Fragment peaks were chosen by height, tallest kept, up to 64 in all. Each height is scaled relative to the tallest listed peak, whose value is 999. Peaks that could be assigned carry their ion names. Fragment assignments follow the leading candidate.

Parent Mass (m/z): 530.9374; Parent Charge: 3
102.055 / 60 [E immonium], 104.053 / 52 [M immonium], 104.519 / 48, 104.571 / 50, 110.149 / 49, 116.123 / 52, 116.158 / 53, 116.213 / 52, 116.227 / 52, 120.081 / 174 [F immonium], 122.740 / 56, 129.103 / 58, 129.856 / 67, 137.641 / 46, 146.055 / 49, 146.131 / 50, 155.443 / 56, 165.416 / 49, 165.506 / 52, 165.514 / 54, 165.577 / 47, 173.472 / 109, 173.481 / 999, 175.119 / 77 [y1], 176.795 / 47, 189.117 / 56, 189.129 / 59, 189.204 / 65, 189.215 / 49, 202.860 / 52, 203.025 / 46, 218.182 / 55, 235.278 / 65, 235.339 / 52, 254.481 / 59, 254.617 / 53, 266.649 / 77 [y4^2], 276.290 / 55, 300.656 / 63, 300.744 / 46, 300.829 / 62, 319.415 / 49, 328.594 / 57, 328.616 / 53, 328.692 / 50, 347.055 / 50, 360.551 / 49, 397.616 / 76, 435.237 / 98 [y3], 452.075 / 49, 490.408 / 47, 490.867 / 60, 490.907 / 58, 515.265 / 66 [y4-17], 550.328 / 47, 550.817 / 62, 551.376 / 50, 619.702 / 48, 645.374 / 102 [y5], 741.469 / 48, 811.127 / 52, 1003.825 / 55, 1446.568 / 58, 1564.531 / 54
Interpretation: GPSTPFVMELPPYR (0.90)
Modifications: none; Chemical formula: C74H111N17O20S; Calculated mass: 1589.7912 Da; Explained intensity: 15%; Backbone bonds with an ion: 4 of 13; From protein: Ferrous iron transport protein B (feoB, Q728N2); Neutral mass: 1589.790 Da; Residues the ladder does not order: G1-E9, P12-Y13

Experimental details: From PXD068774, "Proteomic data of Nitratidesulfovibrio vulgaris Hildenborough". The analysed material came from Nitratidesulfovibrio vulgaris str. Hildenborough. Recorded for this sample: strain: Hildenborough DSM 644; material: whole cell pellet; treatment: no sulfamethoxazole; dose: 0 µM; medium: hydrogen, acetate, sulfate; time: day 31, late stationary phase; extract: tryptic digest of crude extract. The proteins had been digested by trypsin. How were the spectra acquired? On Orbitrap Fusion, using HCD.